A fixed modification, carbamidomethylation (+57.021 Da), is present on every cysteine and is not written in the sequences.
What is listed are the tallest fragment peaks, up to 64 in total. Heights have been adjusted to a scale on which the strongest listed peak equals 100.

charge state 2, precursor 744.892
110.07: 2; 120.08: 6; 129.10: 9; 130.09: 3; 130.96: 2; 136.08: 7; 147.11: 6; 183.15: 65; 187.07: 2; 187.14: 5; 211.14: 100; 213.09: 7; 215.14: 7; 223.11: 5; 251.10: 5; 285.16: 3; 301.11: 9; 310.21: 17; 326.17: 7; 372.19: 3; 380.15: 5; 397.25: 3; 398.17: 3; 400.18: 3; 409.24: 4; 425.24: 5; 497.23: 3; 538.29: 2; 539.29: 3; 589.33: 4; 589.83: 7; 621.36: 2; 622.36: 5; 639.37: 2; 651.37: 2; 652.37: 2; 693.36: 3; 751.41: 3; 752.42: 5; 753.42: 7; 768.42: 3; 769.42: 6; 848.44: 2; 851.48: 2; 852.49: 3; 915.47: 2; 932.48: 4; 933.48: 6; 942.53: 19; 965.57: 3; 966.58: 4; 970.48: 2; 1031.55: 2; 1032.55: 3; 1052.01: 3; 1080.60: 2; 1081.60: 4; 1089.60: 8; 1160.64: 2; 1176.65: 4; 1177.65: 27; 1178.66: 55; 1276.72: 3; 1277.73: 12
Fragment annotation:
942.53 → y8
1089.60 → y9
187.07 → b2
301.11 → b3
400.18 → b4
372.19 → a4
120.08 → immonium F
Peptide matches: {"DANVFPIEVDLTR": 0.90}
Modified residues: none
Chemical formula: C66H105N17O22
Monoisotopic mass: 1487.7620 Da
Explained intensity: 10%

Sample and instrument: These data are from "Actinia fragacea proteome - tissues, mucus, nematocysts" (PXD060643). The biological source of the sample is Actinia fragacea. Recorded for this sample: extract: SDT buffer protein extract, trypsin digest. Proteolysis: trypsin. Fragmentation: HCD; instrument: Q Exactive HF.